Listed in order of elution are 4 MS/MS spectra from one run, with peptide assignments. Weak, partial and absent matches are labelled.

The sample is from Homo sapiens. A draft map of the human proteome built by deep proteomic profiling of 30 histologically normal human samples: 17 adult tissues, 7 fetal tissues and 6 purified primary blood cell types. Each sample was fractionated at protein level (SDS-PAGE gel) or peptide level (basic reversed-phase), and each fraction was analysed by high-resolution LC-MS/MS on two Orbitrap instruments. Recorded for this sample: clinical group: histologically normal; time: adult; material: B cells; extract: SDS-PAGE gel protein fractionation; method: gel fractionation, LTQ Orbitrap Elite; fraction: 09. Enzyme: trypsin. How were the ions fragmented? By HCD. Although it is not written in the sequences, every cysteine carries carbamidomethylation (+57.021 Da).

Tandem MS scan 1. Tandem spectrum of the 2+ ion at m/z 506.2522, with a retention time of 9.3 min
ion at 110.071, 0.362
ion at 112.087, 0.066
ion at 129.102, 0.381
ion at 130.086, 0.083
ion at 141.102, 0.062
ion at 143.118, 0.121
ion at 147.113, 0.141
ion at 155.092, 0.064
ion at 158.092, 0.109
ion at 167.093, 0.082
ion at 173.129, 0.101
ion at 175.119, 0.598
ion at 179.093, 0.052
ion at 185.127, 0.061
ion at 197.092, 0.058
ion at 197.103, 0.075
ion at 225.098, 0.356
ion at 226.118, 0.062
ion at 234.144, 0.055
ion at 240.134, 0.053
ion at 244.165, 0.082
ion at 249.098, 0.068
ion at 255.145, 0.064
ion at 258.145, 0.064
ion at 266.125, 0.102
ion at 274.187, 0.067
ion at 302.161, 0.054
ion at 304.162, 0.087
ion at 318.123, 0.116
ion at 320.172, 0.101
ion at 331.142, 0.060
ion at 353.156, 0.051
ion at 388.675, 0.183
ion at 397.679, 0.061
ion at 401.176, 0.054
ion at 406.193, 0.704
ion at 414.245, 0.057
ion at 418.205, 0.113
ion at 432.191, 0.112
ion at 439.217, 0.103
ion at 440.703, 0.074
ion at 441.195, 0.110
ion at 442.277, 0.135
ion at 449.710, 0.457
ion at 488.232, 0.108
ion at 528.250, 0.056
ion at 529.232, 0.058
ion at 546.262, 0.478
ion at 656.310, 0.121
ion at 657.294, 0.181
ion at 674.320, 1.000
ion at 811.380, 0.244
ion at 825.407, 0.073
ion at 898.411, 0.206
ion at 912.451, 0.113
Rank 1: ISHQQNER
Confidence: confident, 99%
Molecular formula: C40H66N16O15
Mass error: +0.5 ppm
Bonds covered: 7 of 7
Protein match: ATP-dependent RNA helicase DHX29 (DHX29, Q7Z478)
Taxon: Homo sapiens
Order not shown by the fragments: none
Peak identities:
  674.320 y5+
  406.193 y6++
  175.119 y1+
  546.262 y4+
  449.710 y7++
  110.071 immonium H
  225.098 internal SH
  811.380 y6+
  898.411 y7+
  657.294 y5-NH3+
  656.310 y5-H2O+
  418.205 y3+
  441.195 y7-NH3++
  158.092 y1-NH3+
  266.125 internal HQ
  173.129 a2+
  320.172 b3-H2O+
  304.162 y2+
  197.103 internal SH-CO
  440.703 y7-H2O++
  112.087 immonium R-NH3
  397.679 y6-NH3++
  529.232 y4-NH3+
  528.250 y4-H2O+
  401.176 y3-NH3+
  353.156 internal SHQ

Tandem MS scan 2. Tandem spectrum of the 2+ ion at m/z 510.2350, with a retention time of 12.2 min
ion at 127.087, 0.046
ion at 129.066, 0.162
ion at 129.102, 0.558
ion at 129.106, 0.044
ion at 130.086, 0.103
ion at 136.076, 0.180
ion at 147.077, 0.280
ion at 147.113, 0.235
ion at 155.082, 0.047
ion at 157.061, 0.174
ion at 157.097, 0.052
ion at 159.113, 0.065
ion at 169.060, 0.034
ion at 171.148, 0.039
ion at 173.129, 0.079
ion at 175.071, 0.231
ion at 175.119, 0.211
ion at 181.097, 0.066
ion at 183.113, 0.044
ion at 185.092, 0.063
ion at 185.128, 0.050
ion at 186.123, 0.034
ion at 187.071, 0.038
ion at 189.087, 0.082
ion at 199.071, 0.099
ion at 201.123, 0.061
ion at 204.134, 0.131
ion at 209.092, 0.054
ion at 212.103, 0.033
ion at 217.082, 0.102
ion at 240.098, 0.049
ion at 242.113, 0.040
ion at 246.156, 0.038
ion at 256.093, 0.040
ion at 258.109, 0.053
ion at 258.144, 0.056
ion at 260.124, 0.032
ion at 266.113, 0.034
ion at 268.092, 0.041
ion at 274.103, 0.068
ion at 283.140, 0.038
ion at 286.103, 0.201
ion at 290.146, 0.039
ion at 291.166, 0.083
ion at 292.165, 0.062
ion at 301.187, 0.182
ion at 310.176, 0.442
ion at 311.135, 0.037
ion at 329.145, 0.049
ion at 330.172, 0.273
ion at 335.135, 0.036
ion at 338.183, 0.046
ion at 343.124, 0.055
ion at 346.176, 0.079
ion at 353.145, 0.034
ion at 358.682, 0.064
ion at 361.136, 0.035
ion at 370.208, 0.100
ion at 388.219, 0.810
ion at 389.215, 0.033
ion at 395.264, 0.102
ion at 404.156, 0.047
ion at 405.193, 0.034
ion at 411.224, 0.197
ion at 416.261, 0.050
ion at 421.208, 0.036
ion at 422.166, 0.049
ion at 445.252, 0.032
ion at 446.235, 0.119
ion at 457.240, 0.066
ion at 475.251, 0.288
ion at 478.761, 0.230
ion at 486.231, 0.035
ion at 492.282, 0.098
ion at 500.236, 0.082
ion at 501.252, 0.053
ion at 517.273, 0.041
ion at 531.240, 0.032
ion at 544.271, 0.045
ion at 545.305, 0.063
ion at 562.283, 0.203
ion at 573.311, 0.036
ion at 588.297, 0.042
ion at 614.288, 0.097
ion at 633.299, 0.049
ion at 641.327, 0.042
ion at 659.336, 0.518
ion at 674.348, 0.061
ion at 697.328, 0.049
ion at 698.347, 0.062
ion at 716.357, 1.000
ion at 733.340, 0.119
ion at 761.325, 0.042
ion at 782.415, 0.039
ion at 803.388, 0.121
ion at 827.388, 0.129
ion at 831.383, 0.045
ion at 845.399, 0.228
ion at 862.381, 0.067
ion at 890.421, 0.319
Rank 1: SSEGPSSPSGK
Confidence: confident, 99%
Molecular formula: C40H66N12O19
Mass error: -1.2 ppm
Bonds covered: 9 of 10
Protein match: B-lymphocyte antigen CD19 (CD19, P15391)
Taxon: Homo sapiens
Order not shown by the fragments: none
Peak identities:
  716.357 y8+
  388.219 y4+
  129.102 y1-H2O+
  659.336 y7+
  475.251 y5+
  147.077 a2+
  330.172 y7++
  147.113 y1+
  175.071 b2+
  845.399 y9+
  562.283 y6+
  286.103 b3-H2O+
  157.061 b2-H2O+
  204.134 y2+
  827.388 y9-H2O+
  130.086 y1-NH3+
  217.082 internal SE
  370.208 y4-H2O+
  199.071 internal SE-H2O
  291.166 y3+
  189.087 internal SE-CO
  274.103 internal SEG
  457.240 y5-H2O+
  358.682 y8++
  185.092 internal PS
  698.347 y8-H2O+
  343.124 b4-H2O+
  157.097 internal PS-CO
  329.145 internal GPSS
  155.082 internal GP
  127.087 internal GP-CO
  544.271 y6-H2O+
  641.327 y7-H2O+
  256.093 internal SEG-H2O
  242.113 internal GPS
  187.071 internal EG
  361.136 b4+
  169.060 internal EG-H2O
  186.123 y2-H2O+

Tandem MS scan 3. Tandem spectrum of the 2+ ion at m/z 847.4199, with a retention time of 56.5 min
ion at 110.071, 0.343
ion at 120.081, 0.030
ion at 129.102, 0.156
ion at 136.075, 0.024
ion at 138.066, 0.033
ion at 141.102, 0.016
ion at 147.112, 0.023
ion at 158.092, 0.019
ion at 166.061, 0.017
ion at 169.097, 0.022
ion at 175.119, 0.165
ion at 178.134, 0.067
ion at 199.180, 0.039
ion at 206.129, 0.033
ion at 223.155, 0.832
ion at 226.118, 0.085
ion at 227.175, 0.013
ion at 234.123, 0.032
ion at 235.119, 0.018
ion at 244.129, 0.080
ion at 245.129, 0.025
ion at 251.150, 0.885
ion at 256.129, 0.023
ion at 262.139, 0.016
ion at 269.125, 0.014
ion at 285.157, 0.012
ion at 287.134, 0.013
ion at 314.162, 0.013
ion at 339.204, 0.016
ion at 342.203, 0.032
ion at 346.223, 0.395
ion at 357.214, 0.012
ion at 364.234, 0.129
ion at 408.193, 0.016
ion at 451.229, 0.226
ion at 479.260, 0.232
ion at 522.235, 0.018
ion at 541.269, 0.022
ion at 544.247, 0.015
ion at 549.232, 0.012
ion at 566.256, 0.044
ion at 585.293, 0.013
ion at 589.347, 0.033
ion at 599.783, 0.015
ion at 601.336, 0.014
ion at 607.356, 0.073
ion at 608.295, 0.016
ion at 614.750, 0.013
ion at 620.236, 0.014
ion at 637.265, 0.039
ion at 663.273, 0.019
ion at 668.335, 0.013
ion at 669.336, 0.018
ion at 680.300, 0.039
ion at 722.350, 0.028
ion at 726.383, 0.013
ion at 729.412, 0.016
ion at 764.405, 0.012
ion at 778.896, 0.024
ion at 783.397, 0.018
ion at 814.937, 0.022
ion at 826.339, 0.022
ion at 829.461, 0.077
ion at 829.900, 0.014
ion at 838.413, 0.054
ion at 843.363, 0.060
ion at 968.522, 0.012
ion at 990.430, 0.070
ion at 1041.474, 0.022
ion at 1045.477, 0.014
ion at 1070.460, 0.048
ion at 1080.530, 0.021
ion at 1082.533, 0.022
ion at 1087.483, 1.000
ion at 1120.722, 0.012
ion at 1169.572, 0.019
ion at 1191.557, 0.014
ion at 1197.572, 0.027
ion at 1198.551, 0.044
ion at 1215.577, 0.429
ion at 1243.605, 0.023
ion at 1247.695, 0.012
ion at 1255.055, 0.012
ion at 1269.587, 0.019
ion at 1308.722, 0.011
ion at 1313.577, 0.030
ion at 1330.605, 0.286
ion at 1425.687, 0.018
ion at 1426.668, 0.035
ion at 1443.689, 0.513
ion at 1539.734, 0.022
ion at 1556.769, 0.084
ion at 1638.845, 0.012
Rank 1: HLLDKPFYNDFER
Confidence: confident, 99%
Molecular formula: C79H112N20O22
Mass error: -0.4 ppm
Bonds covered: 11 of 12
Protein match: Polyunsaturated fatty acid 5-lipoxygenase (ALOX5, P09917)
Taxon: Homo sapiens
Order not shown by the fragments: F11-E12
Peak identities:
  1087.483 y8+
  251.150 b2+
  223.155 a2+
  1443.689 y11+
  1215.577 y9+
  346.223 b3-H2O+
  110.071 immonium H
  1330.605 y10+
  479.260 b4+
  451.229 y3+
  175.119 y1+
  364.234 b3+
  1556.769 y12+
  244.129 internal DK
  607.356 b5+
  990.430 y7+
  843.363 y6+
  838.413 precursor-H2O++
  1070.460 y8-NH3+
  1198.551 y9-NH3+
  566.256 y4+
  680.300 y5+
  637.265 internal PFYND
  199.180 internal LL-CO
  1426.668 y11-NH3+
  589.347 b5-H2O+
  342.203 internal LLD
  120.081 immonium F
  1313.577 y10-NH3+
  722.350 y11++
  1197.572 y9-H2O+
  245.129 internal PF
  778.896 y12++
  136.075 immonium Y
  1243.605 b10+
  1539.734 y12-NH3+
  826.339 y6-NH3+
  158.092 y1-NH3+
  663.273 y5-NH3+
  1425.687 y11-H2O+
  522.235 internal PFYN
  608.295 y9++
  408.193 internal PFY
  544.247 y8++
  599.783 y9-NH3++
  287.134 y2-NH3+
  227.175 internal LL
  549.232 y4-NH3+
  357.214 internal LDK

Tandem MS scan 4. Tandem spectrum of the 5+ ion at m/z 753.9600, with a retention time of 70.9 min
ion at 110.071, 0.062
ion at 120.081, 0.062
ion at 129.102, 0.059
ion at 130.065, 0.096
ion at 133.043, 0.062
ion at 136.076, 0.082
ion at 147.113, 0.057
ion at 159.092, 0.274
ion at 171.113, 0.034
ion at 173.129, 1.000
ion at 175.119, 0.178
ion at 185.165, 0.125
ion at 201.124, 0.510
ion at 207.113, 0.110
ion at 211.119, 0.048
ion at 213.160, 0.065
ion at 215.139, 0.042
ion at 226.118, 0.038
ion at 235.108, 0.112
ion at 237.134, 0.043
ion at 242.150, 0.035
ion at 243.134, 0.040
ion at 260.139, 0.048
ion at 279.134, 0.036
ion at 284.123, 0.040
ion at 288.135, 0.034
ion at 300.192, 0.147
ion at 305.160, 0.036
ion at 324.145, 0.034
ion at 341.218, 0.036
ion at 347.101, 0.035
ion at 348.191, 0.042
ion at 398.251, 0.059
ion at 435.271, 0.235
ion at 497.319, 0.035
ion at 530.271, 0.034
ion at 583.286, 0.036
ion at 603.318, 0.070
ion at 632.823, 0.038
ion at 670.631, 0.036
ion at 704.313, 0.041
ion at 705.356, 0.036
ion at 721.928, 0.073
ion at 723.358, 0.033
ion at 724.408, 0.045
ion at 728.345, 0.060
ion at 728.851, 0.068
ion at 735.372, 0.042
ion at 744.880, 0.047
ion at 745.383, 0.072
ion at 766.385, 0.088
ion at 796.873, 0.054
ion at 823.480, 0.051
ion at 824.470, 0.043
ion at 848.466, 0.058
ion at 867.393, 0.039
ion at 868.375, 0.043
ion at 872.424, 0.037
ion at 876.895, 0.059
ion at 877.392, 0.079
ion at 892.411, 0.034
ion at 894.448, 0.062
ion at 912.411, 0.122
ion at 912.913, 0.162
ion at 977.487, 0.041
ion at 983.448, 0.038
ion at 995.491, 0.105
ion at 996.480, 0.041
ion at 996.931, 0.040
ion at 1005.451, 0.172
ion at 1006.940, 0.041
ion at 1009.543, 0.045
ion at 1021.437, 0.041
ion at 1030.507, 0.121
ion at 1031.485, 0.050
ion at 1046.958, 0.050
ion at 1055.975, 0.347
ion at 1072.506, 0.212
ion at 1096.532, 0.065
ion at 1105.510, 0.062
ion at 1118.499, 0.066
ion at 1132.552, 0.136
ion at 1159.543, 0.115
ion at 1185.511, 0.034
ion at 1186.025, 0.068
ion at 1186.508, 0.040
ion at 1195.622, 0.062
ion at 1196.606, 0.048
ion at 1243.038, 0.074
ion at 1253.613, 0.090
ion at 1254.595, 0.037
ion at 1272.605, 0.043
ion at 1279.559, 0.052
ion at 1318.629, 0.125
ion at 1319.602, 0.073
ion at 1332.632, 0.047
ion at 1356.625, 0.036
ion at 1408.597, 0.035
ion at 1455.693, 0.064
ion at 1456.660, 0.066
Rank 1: SLVLQRPQTWADCVTWACHHWHTQYSNNIR at M+1
Confidence: likely, 80%
Peak identities:
  173.129 a2+
  201.124 b2+
  1055.975 y16++
  159.092 immonium W
  175.119 y1+
  1005.451 y15++
  912.913 y14++ 13C
  300.192 b3+
  1132.552 y9+
  185.165 internal LV-CO
  1318.629 y10+
  912.411 y14++
  995.491 y8+
  766.385 y6+
  136.076 immonium Y
  877.392 y13++ 13C
  1243.038 y19++
  603.318 y5+
  728.851 y11++ 13C
  213.160 internal LV
  1455.693 y11+
  110.071 immonium H
  1105.510 y17++
  894.448 y7+
  133.043 immonium C(cam)
  728.345 y11++
  876.895 y13++
  398.251 internal LQR
  796.873 y12++
  260.139 internal TW-CO
  868.375 y13-NH3++
  704.313 y16+++
  977.487 y8-H2O+
  996.931 y15-NH3++
  226.118 internal PQ
  341.218 internal VLQ
  670.631 y15+++
  497.319 internal VLQR
  242.150 internal LQ
  347.101 internal ADC
  288.135 internal TW
  324.145 internal HW